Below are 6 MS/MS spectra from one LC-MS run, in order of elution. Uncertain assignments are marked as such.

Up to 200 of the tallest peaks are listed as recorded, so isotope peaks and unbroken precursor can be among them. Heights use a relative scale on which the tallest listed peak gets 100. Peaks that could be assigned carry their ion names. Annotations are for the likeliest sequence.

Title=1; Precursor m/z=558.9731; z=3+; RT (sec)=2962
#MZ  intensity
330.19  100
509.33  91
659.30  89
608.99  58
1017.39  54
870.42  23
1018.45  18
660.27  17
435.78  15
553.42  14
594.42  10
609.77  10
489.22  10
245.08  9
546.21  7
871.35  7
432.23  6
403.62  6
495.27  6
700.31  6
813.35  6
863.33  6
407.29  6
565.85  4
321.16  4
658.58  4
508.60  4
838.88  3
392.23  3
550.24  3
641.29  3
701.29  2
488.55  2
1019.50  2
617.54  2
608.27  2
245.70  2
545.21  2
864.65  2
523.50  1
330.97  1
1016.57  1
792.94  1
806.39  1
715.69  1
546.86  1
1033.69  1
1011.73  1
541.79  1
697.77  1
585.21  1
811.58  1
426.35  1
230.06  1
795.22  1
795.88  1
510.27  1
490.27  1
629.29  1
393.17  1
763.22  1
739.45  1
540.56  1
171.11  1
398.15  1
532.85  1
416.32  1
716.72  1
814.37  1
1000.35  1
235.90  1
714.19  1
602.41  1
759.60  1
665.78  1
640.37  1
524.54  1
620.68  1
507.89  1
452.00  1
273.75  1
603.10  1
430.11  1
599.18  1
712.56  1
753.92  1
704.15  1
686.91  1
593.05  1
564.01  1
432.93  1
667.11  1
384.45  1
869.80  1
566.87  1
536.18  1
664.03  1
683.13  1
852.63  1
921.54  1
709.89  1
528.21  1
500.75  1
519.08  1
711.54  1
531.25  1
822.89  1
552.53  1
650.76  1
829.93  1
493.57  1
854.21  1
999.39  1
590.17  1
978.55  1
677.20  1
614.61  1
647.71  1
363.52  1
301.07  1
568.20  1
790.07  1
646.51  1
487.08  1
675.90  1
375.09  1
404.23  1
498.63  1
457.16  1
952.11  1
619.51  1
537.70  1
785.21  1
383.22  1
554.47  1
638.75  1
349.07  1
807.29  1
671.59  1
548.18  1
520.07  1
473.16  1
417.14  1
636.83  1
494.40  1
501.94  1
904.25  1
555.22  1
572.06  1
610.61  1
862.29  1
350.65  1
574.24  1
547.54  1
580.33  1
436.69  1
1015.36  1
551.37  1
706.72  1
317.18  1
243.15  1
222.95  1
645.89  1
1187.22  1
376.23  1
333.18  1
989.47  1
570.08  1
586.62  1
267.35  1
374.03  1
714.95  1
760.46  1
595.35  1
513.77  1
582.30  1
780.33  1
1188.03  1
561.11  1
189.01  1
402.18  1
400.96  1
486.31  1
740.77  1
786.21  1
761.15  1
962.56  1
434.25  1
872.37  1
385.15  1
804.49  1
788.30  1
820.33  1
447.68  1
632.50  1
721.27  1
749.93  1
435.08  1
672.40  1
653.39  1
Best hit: no peptide assigned
Precursor neutral mass: 1673.897 Da

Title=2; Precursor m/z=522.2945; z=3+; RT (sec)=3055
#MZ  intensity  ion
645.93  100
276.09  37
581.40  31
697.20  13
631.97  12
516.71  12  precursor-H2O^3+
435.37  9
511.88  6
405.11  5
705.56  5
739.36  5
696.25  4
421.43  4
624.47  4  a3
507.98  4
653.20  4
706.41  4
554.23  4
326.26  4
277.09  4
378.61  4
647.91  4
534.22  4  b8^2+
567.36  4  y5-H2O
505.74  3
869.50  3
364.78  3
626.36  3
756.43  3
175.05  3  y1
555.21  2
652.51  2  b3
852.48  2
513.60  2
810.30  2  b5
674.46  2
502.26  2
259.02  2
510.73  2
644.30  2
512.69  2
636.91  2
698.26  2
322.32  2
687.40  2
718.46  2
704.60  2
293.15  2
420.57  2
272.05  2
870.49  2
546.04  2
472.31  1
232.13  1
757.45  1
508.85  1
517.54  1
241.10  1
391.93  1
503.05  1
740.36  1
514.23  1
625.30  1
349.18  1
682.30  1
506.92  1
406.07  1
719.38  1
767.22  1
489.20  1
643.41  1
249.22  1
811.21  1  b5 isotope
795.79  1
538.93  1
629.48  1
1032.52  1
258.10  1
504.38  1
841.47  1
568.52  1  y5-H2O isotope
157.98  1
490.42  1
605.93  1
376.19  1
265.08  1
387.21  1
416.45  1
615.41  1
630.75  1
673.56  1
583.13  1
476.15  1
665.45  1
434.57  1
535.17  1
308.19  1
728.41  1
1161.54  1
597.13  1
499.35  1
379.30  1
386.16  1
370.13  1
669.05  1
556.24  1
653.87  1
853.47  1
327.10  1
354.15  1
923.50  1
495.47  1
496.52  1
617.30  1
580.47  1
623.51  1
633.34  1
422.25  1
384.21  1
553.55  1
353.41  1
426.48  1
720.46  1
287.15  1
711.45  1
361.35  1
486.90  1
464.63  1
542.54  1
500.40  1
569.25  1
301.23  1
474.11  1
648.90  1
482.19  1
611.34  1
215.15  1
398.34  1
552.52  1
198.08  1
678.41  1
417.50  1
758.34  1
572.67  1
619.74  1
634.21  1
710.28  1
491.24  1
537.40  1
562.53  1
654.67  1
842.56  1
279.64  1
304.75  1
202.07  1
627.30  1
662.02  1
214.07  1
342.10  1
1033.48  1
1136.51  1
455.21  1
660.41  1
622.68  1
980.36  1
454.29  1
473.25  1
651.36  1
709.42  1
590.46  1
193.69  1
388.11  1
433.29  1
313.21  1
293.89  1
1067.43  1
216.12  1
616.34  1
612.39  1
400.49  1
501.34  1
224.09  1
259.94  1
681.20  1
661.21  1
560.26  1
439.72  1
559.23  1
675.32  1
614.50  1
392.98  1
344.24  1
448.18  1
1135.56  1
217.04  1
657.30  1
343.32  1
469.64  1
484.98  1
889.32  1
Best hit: [+229.1629]-MYQASAVSLLPR
Posterior probability: 25%
Other candidates: none
Precursor neutral mass: 1563.862 Da

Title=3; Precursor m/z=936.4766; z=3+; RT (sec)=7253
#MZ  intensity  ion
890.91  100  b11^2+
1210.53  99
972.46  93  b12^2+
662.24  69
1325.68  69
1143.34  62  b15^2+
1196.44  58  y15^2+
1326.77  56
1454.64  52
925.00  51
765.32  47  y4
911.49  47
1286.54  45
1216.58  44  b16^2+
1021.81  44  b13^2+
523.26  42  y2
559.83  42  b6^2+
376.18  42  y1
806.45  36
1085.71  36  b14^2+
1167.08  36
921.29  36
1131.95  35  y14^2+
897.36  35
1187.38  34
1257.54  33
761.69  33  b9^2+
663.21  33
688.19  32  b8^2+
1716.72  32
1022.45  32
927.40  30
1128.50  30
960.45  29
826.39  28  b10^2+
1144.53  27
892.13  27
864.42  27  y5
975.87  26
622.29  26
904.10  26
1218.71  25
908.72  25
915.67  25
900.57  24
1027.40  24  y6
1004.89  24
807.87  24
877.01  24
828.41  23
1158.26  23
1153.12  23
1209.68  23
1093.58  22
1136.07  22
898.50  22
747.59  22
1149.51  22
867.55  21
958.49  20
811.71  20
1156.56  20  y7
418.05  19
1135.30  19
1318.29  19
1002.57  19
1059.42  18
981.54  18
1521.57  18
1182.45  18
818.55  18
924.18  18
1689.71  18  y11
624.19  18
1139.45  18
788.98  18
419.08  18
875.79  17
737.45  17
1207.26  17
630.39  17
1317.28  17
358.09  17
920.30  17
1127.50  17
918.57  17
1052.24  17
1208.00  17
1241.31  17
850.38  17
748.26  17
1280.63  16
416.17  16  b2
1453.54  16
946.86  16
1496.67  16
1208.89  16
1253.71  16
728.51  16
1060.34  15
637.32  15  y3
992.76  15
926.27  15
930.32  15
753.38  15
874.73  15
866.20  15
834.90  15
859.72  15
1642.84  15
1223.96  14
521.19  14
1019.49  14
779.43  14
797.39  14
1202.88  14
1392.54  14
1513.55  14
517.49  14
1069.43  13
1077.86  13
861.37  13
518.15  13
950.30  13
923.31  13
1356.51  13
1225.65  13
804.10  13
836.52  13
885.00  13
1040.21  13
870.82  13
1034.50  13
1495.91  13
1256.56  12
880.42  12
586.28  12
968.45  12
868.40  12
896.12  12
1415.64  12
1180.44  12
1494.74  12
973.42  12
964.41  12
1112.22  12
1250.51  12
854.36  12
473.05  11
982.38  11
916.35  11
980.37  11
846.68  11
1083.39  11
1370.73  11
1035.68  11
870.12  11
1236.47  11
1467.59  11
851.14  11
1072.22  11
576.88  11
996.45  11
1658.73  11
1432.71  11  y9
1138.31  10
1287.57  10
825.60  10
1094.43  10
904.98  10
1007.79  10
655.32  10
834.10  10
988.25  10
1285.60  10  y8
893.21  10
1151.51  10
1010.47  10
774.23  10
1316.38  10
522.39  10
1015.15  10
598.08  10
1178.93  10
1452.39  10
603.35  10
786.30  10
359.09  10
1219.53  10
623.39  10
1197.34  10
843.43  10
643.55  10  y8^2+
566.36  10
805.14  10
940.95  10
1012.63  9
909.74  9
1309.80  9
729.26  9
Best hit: [+229.1629]-ADETK[+229.1629]DEQFEEYVQNFK[+229.1629]
Posterior probability: 90%
Other candidates: none
PTMs: a TMT 6/10/11-plex tag on the N-terminus, a TMT 6/10/11-plex tag on K5 and a TMT 6/10/11-plex tag on K17
Bond coverage: 12 of 16
Source protein: Amphiphysin (AMPH, P49418)
Protein's organism: Homo sapiens
Precursor neutral mass: 2806.408 Da

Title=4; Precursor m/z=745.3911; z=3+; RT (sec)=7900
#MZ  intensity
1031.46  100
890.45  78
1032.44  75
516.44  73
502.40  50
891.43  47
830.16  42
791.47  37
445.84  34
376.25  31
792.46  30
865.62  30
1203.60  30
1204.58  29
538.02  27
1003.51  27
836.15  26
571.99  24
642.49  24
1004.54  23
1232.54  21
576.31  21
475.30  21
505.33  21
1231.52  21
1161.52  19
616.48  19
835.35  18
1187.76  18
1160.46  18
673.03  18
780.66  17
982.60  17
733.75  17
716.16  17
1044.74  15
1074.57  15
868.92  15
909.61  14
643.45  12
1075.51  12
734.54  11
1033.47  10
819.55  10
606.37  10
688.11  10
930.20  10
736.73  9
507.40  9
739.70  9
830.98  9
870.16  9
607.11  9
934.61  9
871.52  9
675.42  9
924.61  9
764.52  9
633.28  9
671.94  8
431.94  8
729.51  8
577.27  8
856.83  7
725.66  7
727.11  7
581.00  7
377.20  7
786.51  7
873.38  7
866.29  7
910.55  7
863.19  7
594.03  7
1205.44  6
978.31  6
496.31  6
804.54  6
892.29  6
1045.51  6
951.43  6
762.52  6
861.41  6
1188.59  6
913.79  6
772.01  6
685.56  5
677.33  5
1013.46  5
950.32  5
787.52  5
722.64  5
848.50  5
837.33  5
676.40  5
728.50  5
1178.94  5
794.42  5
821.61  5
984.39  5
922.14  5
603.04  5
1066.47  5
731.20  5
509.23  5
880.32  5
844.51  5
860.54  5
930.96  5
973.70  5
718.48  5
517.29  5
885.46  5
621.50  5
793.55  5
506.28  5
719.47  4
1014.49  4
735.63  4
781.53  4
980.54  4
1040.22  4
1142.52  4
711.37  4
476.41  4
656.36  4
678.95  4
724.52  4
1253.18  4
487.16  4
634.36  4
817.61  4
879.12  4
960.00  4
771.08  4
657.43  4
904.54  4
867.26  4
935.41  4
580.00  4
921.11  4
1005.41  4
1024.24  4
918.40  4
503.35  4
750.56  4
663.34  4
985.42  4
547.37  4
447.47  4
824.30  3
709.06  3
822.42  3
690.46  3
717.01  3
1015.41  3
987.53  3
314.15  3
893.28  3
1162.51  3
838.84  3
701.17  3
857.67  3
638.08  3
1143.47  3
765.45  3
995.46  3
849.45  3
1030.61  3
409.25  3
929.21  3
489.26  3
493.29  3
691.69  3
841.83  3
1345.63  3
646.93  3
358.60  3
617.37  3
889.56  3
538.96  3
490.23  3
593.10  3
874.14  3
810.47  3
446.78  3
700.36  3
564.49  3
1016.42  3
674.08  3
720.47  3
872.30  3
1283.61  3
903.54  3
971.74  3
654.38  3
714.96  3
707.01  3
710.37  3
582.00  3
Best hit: unidentified
Precursor neutral mass: 2233.151 Da

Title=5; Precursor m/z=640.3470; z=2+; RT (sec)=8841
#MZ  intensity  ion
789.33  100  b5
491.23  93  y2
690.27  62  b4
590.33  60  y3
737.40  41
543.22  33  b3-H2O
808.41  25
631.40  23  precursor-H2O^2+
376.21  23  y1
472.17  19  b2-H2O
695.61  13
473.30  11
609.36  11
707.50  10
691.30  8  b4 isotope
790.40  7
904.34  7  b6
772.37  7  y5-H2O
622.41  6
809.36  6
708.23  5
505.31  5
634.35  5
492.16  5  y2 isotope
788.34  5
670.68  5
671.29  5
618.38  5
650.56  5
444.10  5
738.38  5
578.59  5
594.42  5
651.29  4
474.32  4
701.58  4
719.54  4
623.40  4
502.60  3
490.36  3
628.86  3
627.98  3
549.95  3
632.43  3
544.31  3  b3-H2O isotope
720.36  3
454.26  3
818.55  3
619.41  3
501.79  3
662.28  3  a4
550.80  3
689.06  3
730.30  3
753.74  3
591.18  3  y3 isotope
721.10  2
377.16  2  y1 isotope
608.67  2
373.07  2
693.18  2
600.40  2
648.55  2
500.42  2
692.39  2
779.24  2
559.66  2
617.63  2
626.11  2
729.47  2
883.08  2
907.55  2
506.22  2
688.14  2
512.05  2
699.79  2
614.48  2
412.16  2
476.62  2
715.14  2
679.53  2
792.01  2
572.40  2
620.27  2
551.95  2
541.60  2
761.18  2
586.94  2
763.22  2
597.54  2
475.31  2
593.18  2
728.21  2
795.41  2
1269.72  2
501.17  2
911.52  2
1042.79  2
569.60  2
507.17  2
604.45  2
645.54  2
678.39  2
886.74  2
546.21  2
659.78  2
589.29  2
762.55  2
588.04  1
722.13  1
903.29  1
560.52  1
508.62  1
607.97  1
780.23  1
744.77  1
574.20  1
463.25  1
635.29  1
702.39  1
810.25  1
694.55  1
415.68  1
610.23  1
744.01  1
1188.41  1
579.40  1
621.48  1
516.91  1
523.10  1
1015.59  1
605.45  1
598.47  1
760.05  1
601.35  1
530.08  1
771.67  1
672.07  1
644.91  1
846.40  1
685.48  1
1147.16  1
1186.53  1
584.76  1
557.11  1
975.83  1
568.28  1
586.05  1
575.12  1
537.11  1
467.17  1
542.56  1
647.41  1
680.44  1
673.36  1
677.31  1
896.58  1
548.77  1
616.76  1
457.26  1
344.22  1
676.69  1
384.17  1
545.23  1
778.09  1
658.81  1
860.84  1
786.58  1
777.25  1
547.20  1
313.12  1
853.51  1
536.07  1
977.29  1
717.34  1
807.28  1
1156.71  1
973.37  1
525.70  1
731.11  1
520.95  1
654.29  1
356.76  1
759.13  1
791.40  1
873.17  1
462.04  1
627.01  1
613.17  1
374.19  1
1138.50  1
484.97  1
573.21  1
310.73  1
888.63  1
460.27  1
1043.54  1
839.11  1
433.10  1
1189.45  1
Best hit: [+229.1629]-MEAEVDK[+229.1629]
Posterior probability: 35%
Other candidates: none
Precursor neutral mass: 1278.679 Da

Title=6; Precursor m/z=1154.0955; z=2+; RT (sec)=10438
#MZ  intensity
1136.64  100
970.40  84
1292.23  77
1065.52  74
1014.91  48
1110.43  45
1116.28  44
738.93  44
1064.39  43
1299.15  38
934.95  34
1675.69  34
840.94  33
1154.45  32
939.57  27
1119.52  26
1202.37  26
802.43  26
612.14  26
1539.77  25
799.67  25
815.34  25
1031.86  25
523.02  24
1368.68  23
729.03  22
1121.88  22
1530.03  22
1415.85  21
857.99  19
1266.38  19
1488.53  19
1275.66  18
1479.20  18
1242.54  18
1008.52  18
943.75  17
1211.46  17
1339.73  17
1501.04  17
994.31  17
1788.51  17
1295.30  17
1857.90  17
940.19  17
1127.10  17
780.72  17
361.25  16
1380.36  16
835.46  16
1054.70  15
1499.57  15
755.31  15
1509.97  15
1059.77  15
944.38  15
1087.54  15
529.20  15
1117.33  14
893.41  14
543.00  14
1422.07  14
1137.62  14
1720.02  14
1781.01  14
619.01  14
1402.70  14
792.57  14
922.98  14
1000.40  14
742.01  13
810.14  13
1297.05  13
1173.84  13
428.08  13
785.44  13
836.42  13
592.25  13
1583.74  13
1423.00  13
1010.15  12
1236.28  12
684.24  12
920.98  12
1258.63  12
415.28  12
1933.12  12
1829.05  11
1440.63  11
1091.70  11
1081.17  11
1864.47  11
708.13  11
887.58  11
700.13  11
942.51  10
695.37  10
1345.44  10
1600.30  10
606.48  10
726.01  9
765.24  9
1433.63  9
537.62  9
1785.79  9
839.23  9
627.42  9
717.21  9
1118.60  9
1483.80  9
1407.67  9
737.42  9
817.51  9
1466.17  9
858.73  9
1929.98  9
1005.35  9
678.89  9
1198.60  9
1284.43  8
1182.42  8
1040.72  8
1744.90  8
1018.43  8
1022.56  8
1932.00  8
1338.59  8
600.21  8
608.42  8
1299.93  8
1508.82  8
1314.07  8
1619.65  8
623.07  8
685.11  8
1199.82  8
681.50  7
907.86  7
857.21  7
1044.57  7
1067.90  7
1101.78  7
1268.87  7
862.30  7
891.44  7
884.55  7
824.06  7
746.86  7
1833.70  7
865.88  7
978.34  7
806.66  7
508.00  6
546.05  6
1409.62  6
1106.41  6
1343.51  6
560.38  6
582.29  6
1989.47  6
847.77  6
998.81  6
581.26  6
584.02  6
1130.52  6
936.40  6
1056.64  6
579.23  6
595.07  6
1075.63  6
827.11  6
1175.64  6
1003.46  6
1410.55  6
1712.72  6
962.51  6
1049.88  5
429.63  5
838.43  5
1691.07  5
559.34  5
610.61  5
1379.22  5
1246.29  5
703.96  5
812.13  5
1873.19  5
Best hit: none found
Precursor neutral mass: 2306.176 Da

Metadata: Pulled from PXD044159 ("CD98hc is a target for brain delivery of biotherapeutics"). The biological source of the sample is Homo sapiens. Protein digestion was performed with trypsin. Setup: Orbitrap Fusion, CID. Fragment tolerance: 0.5 m/z.